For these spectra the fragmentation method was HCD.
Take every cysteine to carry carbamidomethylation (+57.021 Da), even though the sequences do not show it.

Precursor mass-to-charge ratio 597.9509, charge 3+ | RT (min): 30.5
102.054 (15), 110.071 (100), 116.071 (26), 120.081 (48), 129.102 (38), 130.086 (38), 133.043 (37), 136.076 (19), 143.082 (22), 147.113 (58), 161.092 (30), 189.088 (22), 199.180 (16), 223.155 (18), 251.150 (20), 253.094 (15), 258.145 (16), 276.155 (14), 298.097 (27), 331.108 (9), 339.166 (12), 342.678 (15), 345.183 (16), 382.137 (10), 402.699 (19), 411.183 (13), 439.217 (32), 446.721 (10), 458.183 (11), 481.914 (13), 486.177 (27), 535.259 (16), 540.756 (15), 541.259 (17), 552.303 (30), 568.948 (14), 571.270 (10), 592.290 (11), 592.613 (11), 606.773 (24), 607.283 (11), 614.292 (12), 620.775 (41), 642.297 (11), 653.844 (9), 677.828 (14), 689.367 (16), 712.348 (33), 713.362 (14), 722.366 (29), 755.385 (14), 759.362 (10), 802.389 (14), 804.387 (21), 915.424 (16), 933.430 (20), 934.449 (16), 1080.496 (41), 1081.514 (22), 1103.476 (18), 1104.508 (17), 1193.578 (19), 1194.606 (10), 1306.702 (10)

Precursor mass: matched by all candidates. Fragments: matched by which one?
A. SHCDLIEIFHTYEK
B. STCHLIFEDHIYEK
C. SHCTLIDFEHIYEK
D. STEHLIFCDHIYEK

Answer B: STCHLIFEDHIYEK. Matched fragment ions of the b and y series: 4 for A, 20 for B, 14 for C and 12 for D.

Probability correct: 99%
Peak assignments: 147.113 -> y1, 276.155 -> y2, 439.217 -> y3, 552.303 -> y4, 689.367 -> y5, 345.183 -> y5^2, 804.387 -> y6, 402.699 -> y6^2, 933.430 -> y7, 1080.496 -> y8, 540.756 -> y8^2, 1193.578 -> y9, 653.844 -> y10^2, 722.366 -> y11^2, 481.914 -> y11^3, 802.389 -> y12^2, 535.259 -> y12^3, 189.088 -> b2, 486.177 -> b4, 712.348 -> b6, 1103.476 -> b9, 620.775 -> b10^2, 129.102 -> y1-18, 130.086 -> y1-17, 258.145 -> y2-18, 915.424 -> y7-18, 713.362 -> y11-18^2, 331.108 -> b3-18, 161.092 -> a2, 458.183 -> a4, 223.155 -> internal HL-28, 251.150 -> internal HL, 253.094 -> internal DH, 298.097 -> internal CH, 382.137 -> internal EDH, 411.183 -> internal CHL, 102.054 -> immonium E, 110.071 -> immonium H, 120.081 -> immonium F, 133.043 -> immonium C(cam), 136.076 -> immonium Y, 541.259 -> y8^2+i